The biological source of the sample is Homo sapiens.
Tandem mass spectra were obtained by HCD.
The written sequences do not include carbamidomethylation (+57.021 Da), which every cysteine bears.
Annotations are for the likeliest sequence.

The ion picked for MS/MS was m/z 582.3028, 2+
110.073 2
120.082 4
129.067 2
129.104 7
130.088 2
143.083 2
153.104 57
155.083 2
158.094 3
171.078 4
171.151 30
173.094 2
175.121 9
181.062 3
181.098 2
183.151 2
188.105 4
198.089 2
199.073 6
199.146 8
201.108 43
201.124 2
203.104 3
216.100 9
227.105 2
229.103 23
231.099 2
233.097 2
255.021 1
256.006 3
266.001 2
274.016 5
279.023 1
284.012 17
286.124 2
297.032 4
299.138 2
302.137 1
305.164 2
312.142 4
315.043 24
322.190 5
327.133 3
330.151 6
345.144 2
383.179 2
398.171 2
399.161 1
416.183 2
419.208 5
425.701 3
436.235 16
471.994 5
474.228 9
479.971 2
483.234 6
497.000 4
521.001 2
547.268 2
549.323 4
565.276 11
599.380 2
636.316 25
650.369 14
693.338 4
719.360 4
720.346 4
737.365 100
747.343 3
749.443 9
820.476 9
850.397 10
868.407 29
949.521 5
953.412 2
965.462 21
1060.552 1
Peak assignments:
- y6, 737.365
- internal-PM-CO, 201.108
- a2, 171.151
- y7, 868.407
- y5, 636.316
- internal-PM, 229.103
- y8, 965.462
- y3, 436.235
- y4, 565.276
- y7-H2O, 850.397
- y1, 175.121
- y8-H2O++, 474.228
- b2, 199.146
- y8++, 483.234
- internal-PMT, 330.151
- y3-NH3, 419.208
- y2, 322.190
- y6-NH3, 720.346
- y6-H2O, 719.360
- imm(F), 120.082
- internal-PMT-H2O, 312.142
- y1-NH3, 158.094
- y7-H2O++, 425.701
- internal-TA-H2O, 155.083
- internal-MT, 233.097
- y4-H2O, 547.268
- internal-TAEN, 416.183
- y2-NH3, 305.164
- internal-TA, 173.094
- internal-TAE, 302.137
What it could be: {"VVPMTAENFR": "99%"}
Molecular formula: C51H82N14O15S
Mass error: +9.1 ppm
Protein match: Peptidyl-prolyl cis-trans isomerase E (PPIE, Q9UNP9)
Protein's organism: Homo sapiens
Observed mass: 1162.591 Da
Order not fixed by the main ion series: none